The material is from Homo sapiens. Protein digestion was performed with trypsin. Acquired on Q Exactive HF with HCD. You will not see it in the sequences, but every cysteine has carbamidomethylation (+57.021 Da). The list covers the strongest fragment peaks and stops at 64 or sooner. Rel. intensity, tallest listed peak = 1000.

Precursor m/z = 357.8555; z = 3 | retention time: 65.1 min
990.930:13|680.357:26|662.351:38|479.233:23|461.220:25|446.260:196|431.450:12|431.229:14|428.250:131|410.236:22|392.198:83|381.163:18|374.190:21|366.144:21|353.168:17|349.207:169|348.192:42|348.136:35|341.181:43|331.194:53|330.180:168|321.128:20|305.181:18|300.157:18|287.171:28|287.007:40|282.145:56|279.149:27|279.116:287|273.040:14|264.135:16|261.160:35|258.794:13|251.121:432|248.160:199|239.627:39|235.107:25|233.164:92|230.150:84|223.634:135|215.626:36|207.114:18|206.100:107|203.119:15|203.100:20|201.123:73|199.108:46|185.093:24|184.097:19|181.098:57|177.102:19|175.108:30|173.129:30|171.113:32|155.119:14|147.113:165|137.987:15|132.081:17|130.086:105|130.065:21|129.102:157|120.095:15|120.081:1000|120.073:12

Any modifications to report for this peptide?
No, none to report.

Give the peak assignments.
ion	m/z
y1 +K	147.113
y2 +T	248.160
y3 +T	349.207
y3 2+	175.108
y4 +P	446.260
y4 2+	223.634
y6 +SF	680.357
b2 +MF	279.116
b3 +L	392.198
b4 +S	479.233
y1-H2O	129.102
y1-NH3	130.086
y2-H2O	230.150
y3-H2O	331.194
y4-H2O	428.250
y6-H2O	662.351
b3-H2O	374.190
b4-H2O	461.220
a2	251.121
int(PT-CO)	171.113
int(LS-CO)	173.129
int(PT-H2O)	181.098
int(PT)	199.108
int(LS)	201.123
int(SF-CO)	207.114
int(FL-CO)	233.164
int(SF)	235.107
int(FL)	261.160
int(PTT-H2O)	282.145
int(PTT)	300.157
int(FLS-H2O)	330.180
int(FLS)	348.192
Imm-F	120.081

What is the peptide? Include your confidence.
MFLSFPTTK, 0.99

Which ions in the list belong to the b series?
b2, b3 and b4.

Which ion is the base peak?
The ion observed at m/z 120.081 is Imm-F. It represents the immonium ion of phenylalanine.

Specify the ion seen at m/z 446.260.
The m/z 446.260 peak is y4, meaning the last 4 residues (PTTK), charge 1+.